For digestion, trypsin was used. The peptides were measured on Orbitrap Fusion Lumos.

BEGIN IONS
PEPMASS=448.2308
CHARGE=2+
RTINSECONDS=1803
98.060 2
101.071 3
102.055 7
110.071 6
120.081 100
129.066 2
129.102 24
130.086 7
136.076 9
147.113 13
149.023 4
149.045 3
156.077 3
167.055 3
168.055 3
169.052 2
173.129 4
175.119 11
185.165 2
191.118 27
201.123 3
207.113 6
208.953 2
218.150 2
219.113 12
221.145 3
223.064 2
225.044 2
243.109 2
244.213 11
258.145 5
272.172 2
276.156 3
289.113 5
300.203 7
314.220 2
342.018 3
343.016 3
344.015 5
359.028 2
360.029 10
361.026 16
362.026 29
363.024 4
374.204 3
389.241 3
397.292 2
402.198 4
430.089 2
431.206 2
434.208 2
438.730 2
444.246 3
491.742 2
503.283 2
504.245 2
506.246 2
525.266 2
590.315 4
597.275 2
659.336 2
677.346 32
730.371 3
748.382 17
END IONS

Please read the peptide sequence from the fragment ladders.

The precursor m/z of 448.2308 at charge 2+ translates to a neutral mass of 894.447 Da.

y ions: C-terminus first, starting mass water plus a proton (19.018):
y1 147.113: +128.095 = K
y2 276.156: +129.043 = E
y3 389.241: +113.085 = L/I
y4 503.283: +114.042 = N
y5 590.315: +87.032 = S
y6 677.346: +87.031 = S
y7 748.382: +71.036 = A
Interval from the last y ion to the full peptide (MH+): 147.07 = F

The matched peptide is FASSNLEK, calculated mass 894.445 Da. The masses do not tell L from I, so that choice is not read from the ladders.

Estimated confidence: 0.99
Annotated peaks: immonium E = 102.055; immonium F = 120.081; y1-H2O = 129.102; y1-NH3 = 130.086; y1 = 147.113; a2 = 191.118; b2 = 219.113; y2-H2O = 258.145; y2 = 276.156; internal SSN = 289.113; y3 = 389.241; internal SSNL = 402.198; y4 = 503.283; y5 = 590.315; y6-H2O = 659.336; y6 = 677.346; y7-H2O = 730.371; y7 = 748.382